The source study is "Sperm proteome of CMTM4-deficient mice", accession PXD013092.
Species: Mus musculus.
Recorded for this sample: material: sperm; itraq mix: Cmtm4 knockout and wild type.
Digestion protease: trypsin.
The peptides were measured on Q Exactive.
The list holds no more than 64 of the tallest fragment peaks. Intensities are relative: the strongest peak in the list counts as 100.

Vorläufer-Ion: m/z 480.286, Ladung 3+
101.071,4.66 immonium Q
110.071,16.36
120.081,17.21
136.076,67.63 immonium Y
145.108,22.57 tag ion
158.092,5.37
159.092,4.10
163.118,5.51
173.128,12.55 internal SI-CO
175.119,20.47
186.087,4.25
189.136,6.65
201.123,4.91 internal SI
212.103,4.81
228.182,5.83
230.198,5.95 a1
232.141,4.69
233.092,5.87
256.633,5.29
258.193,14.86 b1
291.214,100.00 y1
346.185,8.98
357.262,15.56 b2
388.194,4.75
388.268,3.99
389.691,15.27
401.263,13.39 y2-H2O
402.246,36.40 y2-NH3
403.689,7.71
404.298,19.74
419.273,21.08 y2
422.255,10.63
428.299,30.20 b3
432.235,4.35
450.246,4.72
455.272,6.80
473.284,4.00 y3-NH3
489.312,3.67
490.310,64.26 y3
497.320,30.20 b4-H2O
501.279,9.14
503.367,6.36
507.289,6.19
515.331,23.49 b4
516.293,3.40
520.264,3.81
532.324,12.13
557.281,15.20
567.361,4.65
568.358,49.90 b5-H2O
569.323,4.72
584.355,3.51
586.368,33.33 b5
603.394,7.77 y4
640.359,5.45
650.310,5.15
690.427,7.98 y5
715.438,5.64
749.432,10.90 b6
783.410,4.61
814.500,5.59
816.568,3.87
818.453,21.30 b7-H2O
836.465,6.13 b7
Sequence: (itraq4)-LVASAYSIAQK(itraq4)
Posterior probability: 0.99
Modified residues: an iTRAQ 4-plex tag on the N-terminus and an iTRAQ 4-plex tag on K11
Chemical formula: C60[13C]6H111N15[15N]2O18
Theoretical neutral mass: 1437.8435 Da
Share of listed intensity explained: 67%
Bonds covered: 10 of 10
Protein match: 3'(2'),5'-bisphosphate nucleotidase 1 (Bpnt1, Q9Z0S1)
Location: 11-21
Protein's organism: Mus musculus
Residues the ladder does not order: none